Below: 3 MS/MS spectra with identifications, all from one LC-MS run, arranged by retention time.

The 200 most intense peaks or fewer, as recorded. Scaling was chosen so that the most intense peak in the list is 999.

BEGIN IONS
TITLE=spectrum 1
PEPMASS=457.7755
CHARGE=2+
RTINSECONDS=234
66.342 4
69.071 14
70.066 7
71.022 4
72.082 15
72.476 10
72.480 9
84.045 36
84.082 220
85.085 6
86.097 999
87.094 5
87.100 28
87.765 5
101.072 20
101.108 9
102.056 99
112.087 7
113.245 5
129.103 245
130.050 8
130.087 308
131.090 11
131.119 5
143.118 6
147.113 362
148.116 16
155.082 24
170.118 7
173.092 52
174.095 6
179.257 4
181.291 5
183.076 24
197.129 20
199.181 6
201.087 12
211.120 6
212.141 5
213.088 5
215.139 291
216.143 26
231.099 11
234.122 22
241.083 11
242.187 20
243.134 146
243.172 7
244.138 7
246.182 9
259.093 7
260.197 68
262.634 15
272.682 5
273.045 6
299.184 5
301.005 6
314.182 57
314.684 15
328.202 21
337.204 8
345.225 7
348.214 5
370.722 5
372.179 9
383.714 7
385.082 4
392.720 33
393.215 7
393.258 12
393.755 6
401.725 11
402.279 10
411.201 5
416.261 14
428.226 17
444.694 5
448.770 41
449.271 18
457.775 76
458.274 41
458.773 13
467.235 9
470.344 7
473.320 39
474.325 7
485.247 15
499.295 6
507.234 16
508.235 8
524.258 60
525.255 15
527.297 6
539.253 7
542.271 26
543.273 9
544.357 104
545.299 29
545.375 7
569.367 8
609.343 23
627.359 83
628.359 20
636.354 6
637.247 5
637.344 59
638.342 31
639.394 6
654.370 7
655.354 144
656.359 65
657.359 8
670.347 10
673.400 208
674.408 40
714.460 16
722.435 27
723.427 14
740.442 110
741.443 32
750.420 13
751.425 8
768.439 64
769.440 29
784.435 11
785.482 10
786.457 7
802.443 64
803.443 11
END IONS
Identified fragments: y1+ +K at 147.113, y2+ +I at 260.197, y6+ at 714.460, y7++ +A at 393.258, b2+ +EA at 201.087, b4+ +QR at 485.247, b5+ +G at 542.271, b6+ +L at 655.354, b7+ +I at 768.439, y1-H2O+ at 129.103, y1-NH3+ at 130.087, y2-H2O+ at 242.187, y2-NH3+ at 243.172, b2-H2O+ at 183.076, b4-H2O+ at 467.235, b4-H2O++ at 234.122, b5-H2O+ at 524.258, b5-H2O++ at 262.634, b6-H2O+ at 637.344, b7-H2O+ at 750.420, a1+ at 102.056, a2+ at 173.092, a6+ at 627.359, a7+ at 740.442, parent-H2O++ at 448.770, parent++ at 457.775, immonium E-H2O at 84.045, immonium K-NH3 at 84.082, immonium L/I at 86.097, immonium Q at 101.072, immonium K at 101.108, immonium R-NH3 at 112.087, immonium K-NH3 isotope at 85.085, immonium L/I isotope at 87.100, y1-NH3+ isotope at 131.090, y1+ isotope at 148.116, a2+ isotope at 174.095, parent-H2O++ isotope at 449.271, parent++ isotope at 458.274, parent++ 2nd isotope at 458.773, b5+ isotope at 543.273, a6+ isotope at 628.359, b6-H2O+ isotope at 638.342, b6+ isotope at 656.359, b6+ 2nd isotope at 657.359, a7+ isotope at 741.443, b7-H2O+ isotope at 751.425, b7+ isotope at 769.440
Best candidate: EAQRGLIK
Confidence: firm, 99%
Precursor error: +2.1 ppm
Protein: Putative Outer membrane protein, OmpA/MotB family (NITMOv2_0198, A0A0K2G6R5)
Location: 271-278

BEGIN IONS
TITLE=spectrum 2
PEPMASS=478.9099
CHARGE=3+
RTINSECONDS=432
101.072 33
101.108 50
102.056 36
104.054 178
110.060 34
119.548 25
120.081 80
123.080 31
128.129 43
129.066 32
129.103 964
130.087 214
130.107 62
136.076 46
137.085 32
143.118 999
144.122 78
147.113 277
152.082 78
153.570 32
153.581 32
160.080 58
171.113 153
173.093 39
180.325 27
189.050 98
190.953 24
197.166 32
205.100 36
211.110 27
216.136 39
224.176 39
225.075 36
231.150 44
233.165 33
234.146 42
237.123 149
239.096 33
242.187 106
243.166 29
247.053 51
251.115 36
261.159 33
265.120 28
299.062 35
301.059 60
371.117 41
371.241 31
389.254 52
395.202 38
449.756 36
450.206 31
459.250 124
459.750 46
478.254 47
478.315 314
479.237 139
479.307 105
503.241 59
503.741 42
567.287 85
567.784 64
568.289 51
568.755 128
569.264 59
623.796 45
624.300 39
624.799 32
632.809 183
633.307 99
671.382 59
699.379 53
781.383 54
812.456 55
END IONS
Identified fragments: y1+ +K at 147.113, y2+ +N at 261.159, y7++ at 459.250, y9++ +TD at 567.287, y10++ +M at 632.809, b2+ +GI at 171.113, y1-H2O+ at 129.103, y1-NH3+ at 130.087, a2+ at 143.118, immonium Q at 101.072, immonium K at 101.108, immonium E at 102.056, immonium M at 104.054, y1-H2O+ isotope at 130.107, a2+ isotope at 144.122, y7++ isotope at 459.750, y9++ isotope at 567.784, y9++ 2nd isotope at 568.289, y10++ isotope at 633.307
Best candidate: GIMTDQESRRNK
Confidence: good, 90%
Precursor error: +2.3 ppm
Protein: Small ribosomal subunit protein uS8 (rpsH, A0A0K2G9M0)
Location: 110-121

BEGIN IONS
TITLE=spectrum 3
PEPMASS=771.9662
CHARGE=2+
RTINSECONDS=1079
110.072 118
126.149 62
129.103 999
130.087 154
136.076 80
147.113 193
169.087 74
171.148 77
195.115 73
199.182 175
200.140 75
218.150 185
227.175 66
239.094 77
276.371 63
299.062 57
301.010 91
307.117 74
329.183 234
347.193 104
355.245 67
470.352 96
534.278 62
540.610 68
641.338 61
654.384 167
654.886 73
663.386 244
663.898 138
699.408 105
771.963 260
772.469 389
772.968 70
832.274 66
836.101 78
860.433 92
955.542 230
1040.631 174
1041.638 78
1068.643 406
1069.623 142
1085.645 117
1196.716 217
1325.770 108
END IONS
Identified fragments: y1+ +K at 147.113, y2+ +A at 218.150, y3+ +E at 347.193, b3+ +VVR at 355.245, b9+ at 955.542, b10+ +L at 1068.643, b11+ +K at 1196.716, b12+ +E at 1325.770, b12++ at 663.386, y1-H2O+ at 129.103, y1-NH3+ at 130.087, y2-H2O+ at 200.140, y3-H2O+ at 329.183, y12-H2O++ at 663.898, b12-H2O++ at 654.384, a2+ at 171.148, parent++ at 771.963, b12-H2O++ isotope at 654.886, parent++ isotope at 772.469, parent++ 2nd isotope at 772.968
Best candidate: VVRELTSLGLKEAK
Confidence: good, 90%
Precursor error: +2.4 ppm
Protein: Multifunctional fusion protein (rplJL, A0A0K2G9H7)
Location: 263-276

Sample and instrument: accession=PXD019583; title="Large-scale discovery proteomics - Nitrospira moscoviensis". Taxonomy: Nitrospira moscoviensis. Conditions of this sample: strain: M-1; genome: NZ_CP011801.1; material: cells; medium: NOB mineral salts medium with nitrite; setting: membrane bioreactor, steady state; extract: membrane protein fraction (DDM solubilised). The peptides come from proteins digested with trypsin. The spectra were recorded on Q Exactive.